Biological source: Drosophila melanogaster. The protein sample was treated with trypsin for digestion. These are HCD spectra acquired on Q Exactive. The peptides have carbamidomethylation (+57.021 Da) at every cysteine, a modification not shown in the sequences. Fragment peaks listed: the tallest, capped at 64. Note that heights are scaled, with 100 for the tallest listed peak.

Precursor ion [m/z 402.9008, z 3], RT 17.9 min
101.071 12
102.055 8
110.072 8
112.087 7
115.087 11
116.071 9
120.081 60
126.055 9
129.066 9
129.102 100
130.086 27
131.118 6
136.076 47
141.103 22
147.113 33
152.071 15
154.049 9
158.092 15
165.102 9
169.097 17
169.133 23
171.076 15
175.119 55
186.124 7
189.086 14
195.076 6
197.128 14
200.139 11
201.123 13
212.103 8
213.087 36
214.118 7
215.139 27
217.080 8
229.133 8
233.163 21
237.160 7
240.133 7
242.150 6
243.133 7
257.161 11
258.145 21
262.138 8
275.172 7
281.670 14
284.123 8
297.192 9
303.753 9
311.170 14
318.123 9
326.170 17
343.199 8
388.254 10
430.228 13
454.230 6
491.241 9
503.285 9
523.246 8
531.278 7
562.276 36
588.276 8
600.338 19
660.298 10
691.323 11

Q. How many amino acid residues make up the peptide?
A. 11 residues in total.

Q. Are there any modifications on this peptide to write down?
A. None.

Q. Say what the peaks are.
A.
m/z 147.113: y1
m/z 275.172: y2
m/z 388.254: y3
m/z 503.285: y4
m/z 600.338: y5
m/z 169.097: b2
m/z 297.192: b3
m/z 129.102: y1-H2O
m/z 130.086: y1-NH3
m/z 257.161: y2-H2O
m/z 258.145: y2-NH3
m/z 141.103: a2
m/z 101.071: imm(Q)

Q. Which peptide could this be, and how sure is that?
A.
1. PAKPVNPDLQK (confident, 99%)